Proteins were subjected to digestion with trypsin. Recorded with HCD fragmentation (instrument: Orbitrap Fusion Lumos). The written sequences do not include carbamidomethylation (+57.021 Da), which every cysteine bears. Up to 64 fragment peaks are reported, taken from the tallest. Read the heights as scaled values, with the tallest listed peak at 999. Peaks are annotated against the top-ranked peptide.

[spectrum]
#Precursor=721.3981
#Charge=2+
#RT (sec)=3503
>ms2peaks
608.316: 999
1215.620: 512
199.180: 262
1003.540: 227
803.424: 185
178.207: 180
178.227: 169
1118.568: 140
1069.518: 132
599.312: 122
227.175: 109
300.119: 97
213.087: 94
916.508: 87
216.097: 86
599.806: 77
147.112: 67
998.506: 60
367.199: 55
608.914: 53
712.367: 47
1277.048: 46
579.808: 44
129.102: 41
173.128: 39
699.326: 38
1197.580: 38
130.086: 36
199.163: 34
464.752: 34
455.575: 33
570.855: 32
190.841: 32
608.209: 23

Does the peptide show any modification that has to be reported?
Yes. Reportable: a diglycine remnant of ubiquitin on K8.

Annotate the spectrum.
mz,ion
147.112,y1 +K
803.424,y6
916.508,y7 +I
1003.540,y8 +S
1118.568,y9 +D
1215.620,y10 +P
608.316,y10(2+)
227.175,b2 +LI
129.102,y1-H2O
130.086,y1-NH3
599.312,y10-H2O(2+)
599.806,y10-NH3(2+)
199.180,a2
213.087,internal PD
300.119,internal PDS

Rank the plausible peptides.
LIPDSIGK(gg)DIEK, probability 99%

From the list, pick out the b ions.
b2.

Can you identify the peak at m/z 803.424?
mz=803.424; ion=y6; description=the last 6 residues (GKDIEK), charge 1+

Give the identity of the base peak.
The peak at m/z 608.316 is assigned to y10(2+), which represents the last 10 residues (PDSIGKDIEK), charge 2+.

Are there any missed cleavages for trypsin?
None present.